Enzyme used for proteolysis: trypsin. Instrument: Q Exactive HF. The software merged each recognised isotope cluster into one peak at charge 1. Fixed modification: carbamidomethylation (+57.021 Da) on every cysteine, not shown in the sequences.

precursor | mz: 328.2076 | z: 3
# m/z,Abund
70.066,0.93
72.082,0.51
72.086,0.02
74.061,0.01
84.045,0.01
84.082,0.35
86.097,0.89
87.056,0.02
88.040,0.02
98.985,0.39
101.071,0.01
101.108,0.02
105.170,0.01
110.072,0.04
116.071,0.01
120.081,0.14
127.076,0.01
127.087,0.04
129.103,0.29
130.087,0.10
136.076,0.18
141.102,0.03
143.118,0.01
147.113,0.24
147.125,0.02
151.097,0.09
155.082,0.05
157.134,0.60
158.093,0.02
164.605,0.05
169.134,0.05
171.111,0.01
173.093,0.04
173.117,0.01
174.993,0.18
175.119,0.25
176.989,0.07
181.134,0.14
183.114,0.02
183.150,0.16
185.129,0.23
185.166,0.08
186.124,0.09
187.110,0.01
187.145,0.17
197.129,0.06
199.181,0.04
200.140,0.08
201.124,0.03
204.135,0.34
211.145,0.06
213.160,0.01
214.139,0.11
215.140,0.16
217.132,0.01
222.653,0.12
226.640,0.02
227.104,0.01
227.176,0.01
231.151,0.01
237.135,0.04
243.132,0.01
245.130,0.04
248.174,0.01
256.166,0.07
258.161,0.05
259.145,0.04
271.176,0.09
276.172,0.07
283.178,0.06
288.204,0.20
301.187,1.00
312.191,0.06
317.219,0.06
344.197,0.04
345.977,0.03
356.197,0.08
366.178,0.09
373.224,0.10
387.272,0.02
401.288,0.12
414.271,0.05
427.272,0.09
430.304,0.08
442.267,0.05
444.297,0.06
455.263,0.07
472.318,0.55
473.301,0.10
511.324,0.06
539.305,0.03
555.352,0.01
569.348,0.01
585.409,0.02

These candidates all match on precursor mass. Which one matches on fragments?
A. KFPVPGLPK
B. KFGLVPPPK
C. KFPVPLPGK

C (KFPVPLPGK).

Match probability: 0.99
Fragment annotation: y1 (147.113), y1++ (74.061), y2 (204.135), y3 (301.187), y3++ (151.097), y4 (414.271), y5 (511.324), y5++ (256.166), b2 (276.172), b3 (373.224), b5 (569.348), y1-H2O (129.103), y1-NH3 (130.087), y2-H2O (186.124), y2-NH3 (187.110), y3-H2O (283.178), b2-H2O (258.161), b2-NH3 (259.145), b3-NH3 (356.197), b4-NH3 (455.263), a1 (101.108), a2 (248.174), internal PG-CO (127.087), internal PG (155.082), internal PV-CO (169.134), internal PL-CO (183.150), internal PV (197.129), internal PL (211.145), internal FP-CO (217.132), internal FP (245.130), internal FPV (344.197), imm(P) (70.066), imm(V) (72.082), imm(K-NH3) (84.082), imm(L/I) (86.097), imm(F) (120.081)